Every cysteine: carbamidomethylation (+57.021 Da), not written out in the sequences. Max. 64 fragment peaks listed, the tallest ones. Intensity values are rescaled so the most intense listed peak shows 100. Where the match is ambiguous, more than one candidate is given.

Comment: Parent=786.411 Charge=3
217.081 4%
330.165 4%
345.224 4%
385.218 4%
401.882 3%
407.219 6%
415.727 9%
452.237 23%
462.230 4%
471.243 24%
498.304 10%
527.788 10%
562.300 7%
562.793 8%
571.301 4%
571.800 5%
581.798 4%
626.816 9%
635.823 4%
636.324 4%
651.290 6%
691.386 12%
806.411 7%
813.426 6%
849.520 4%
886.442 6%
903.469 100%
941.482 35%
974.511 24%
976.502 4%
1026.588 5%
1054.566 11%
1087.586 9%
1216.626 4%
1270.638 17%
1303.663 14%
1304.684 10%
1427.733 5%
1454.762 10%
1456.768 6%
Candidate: RIDLSNNQISELAPDAFQGLR
Chance of being right: 99%
Mods: none
Calculated mass: 2356.2135 Da
Cleavages seen: 12 of 20
Source protein: Slit homolog 2 protein (SLIT2, O94813)
Species: Homo sapiens
What each peak is:
217.081 4% "int. SE"
330.165 4% "int. ISE"
345.224 4% "y3"
385.218 4% "b3"
401.882 3% "none"
407.219 6% "b7 2+"
415.727 9% "none"
452.237 23% "y8 2+"
462.230 4% "b8-H2O 2+"
471.243 24% "b8 2+"
498.304 10% "b4"
527.788 10% "b9 2+"
562.300 7% "b10-H2O 2+"
562.793 8% "b10-NH3 2+"
571.301 4% "b10 2+"
571.800 5% "b10 2+ isotope"
581.798 4% "none"
626.816 9% "b11-H2O 2+"
635.823 4% "b11 2+"
636.324 4% "b11 2+ isotope"
651.290 6% "none"
691.386 12% "y6"
806.411 7% "y7"
813.426 6% "b7"
849.520 4% "none"
886.442 6% "y8-NH3"
903.469 100% "y8"
941.482 35% "b8"
974.511 24% "y9"
976.502 4% "none"
1026.588 5% "none"
1054.566 11% "b9"
1087.586 9% "y10"
1216.626 4% "y11"
1270.638 17% "b11"
1303.663 14% "y12"
1304.684 10% "none"
1427.733 5% "none"
1454.762 10% "b13"
1456.768 6% "none"

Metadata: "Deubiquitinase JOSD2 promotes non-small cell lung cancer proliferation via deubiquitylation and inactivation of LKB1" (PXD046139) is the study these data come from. Organism(s): Homo sapiens. Experimental condition: material: cell lysate affinity pull-down. Protease used: trypsin. Spectra from Q Exactive Plus, fragmentation method HCD.